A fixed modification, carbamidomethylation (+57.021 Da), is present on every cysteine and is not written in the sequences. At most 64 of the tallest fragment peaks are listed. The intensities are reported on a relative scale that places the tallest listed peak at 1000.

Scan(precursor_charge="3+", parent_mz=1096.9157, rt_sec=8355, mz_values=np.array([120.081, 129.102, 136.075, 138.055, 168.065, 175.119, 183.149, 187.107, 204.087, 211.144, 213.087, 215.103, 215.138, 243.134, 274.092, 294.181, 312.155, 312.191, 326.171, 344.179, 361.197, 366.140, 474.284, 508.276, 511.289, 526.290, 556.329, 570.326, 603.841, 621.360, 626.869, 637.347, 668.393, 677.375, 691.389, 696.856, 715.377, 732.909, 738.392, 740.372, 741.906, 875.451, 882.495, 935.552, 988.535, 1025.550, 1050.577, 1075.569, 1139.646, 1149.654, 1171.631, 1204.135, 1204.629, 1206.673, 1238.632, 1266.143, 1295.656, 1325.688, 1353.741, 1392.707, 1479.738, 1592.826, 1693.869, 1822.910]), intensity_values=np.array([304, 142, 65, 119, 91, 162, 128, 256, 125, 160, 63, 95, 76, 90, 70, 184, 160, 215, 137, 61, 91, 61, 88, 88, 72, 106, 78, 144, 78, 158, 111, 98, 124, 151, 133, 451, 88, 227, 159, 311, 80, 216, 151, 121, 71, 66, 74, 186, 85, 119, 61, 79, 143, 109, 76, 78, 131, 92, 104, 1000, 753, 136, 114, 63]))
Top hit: DVPLTIKDPAVGFLETISPGYSIHTYLWR [99%]
Monoisotopic mass: 3287.7231 Da; Matched intensity: 80%; Backbone bonds with an ion: 24 of 28; Protein match: Lysosomal acid glucosylceramidase (GBA1, P04062); Taxon: Homo sapiens; Precursor neutral mass: 3287.725 Da; Order not shown by the fragments: D1-V2, L4-T5, K7-D8, P9-A10
Peak identities: y11 1392.707 | y12 1479.738 | y11++ 696.856 | y12++ 740.372 | imm(F) 120.081 | a2 187.107 | y6 875.451 | int. PLT 312.191 | y8 1075.569 | int. PLT-H2O 294.181 | y1 175.119 | int. PL 211.144 | b3 312.155 | y5 738.392 | b6-H2O 621.360 | b8 882.495 | b13++ 677.375 | y21++ iso1 1204.629 | int. LET-H2O 326.171 | y13 1592.826 | y10 1295.656 | int. PL-CO 183.149 | int. PLTIKD 668.393 | b11 1149.654 | y14 1693.869 | b12 1206.673 | b5 526.290 | b13 1353.741 | y4 637.347 | b2 215.103 | y23++ 1325.688 | y2 361.197 | int. LE 243.134 | b5-H2O 508.276 | y3 474.284 | y21++ 1204.135 | b12++ 603.841 | int. LT 215.138 | y9 1238.632 | b10 1050.577 | y7 988.535 | y27+++ 1025.550 | imm(Y) 136.075 | int. DP 213.087 | y15 1822.910 | int. LET 344.179

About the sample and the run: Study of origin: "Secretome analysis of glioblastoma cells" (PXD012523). Sample origin: Homo sapiens. Sample details: strain: LN308 glioblastoma cell line; material: conditioned medium (secretome); medium: serum-free DMEM; extract: ethanol-precipitated proteins, tryptic digest. Proteolytic enzyme: trypsin. Instrument: Q Exactive, HCD.